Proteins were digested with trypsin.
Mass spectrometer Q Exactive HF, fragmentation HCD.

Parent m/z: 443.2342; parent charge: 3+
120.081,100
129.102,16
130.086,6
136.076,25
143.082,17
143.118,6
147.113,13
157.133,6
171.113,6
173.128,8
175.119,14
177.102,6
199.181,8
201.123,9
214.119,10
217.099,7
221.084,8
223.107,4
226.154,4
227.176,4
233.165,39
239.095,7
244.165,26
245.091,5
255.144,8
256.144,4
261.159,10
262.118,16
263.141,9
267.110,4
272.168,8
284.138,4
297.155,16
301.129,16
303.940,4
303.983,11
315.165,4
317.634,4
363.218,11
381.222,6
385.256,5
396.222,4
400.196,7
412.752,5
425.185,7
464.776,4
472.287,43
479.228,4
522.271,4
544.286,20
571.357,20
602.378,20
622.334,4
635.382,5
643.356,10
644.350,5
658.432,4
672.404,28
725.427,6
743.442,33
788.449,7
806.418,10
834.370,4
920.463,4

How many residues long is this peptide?
Residue count: 10.

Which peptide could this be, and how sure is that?
- FIFNYVYHPK, 99%

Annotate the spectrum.
120.081,immonium F
129.102,y_1-H2O
130.086,y_1-NH3
136.076,immonium Y
147.113,y_1
226.154,y_2-H2O
233.165,a_2
244.165,y_2
261.159,b_2
381.222,y_3
400.196,internal VYH
522.271,b_4
544.286,y_4
643.356,y_5
806.418,y_6
920.463,y_7

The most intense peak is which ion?
The peak at m/z 120.081 comes from immonium F, that is, the immonium ion of phenylalanine.